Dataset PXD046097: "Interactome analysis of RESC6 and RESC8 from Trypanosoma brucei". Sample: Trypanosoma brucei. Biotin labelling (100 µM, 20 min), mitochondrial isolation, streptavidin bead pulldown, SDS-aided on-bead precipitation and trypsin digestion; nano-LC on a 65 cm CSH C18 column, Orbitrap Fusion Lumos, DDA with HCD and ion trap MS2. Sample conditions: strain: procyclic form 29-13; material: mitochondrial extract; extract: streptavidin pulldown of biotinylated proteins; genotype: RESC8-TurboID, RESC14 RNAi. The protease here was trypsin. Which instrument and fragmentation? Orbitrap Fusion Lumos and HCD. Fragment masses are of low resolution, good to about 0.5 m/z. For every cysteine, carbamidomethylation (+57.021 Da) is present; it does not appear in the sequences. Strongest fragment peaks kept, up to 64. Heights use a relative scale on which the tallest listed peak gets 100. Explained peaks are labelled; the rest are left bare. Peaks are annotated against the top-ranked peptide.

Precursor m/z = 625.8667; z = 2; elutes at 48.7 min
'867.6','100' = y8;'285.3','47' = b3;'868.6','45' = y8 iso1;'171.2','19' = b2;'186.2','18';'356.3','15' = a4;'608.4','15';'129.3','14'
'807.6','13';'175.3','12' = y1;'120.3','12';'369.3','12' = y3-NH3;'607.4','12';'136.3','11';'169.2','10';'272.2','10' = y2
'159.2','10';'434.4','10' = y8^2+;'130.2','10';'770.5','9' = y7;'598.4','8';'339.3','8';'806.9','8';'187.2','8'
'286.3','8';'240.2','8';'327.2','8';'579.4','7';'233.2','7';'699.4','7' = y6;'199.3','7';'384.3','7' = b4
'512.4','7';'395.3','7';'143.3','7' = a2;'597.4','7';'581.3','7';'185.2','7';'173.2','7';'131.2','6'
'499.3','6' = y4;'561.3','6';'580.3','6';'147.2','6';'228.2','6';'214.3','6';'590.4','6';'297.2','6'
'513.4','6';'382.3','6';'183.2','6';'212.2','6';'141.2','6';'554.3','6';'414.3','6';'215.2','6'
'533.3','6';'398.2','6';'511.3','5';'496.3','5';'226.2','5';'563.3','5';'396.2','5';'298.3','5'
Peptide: VANVPASLLNPR 99%
PTMs: none
Theoretical neutral mass: 1249.7143 Da
Mass error: +3.7 ppm
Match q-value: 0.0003
Protein: phosphoenolpyruvate carboxykinase (ATP) (28H13.455, Q586V2)